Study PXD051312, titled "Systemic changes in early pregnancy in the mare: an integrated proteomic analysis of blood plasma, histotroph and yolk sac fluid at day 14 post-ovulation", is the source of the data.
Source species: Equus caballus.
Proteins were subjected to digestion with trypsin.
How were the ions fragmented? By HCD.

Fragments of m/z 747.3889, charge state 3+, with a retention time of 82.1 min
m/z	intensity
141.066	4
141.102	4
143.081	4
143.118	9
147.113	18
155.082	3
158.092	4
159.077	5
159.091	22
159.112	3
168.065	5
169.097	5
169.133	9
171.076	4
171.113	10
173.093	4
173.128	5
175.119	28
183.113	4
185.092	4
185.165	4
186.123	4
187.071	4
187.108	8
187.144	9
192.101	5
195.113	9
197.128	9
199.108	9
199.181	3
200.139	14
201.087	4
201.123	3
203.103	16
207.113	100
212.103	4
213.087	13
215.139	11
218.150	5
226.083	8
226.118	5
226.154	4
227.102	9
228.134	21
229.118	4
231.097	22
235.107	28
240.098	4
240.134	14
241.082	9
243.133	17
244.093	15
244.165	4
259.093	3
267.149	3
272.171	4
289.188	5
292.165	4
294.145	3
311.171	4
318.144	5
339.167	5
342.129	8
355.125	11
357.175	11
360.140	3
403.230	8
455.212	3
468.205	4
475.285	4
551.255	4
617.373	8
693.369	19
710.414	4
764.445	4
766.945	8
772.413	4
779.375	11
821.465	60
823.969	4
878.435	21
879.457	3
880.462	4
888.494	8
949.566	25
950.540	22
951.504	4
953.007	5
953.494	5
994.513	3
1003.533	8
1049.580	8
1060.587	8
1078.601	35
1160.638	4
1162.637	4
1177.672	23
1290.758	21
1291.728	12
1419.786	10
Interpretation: AYTEENLELVEKGFSNLRK
Probability: 0.99
Alternatives: none close
Elemental formula: C99H158N26O33
Theoretical neutral mass: 2239.1485 Da
Intensity explained: 57%
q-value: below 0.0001
Protein: C-1-tetrahydrofolate synthase, cytoplasmic (MTHFD1, A0A9L0SVF2)
Location: 722-740
Organism: Equus caballus
Observed mass: 2239.145 Da
Fragment ions:
mz,ion
147.113,y1
186.123,internal KG
200.139,y3-17^2+
201.123,internal VE-28
203.103,internal TE-28
207.113,a2
213.087,internal TE-18
215.139,internal LE-28
226.083,internal EN-18
228.134,internal NL
229.118,internal VE
231.097,internal TE
235.107,b2
241.082,internal EE-18
243.133,internal LE
244.093,internal EN
259.093,internal EE
318.144,b3-18
339.167,internal ENL-18
342.129,internal TEE-18
357.175,internal ENL
360.140,internal TEE
475.285,y8^2+
617.373,y5
764.445,y6
766.945,y13^2+
821.465,y7
823.969,y14^2+
888.494,y15^2+
949.566,y8
953.007,y16^2+
1003.533,y17^2+
1060.587,y9-18
1078.601,y9
1160.638,y10-17
1177.672,y10
1290.758,y11
1419.786,y12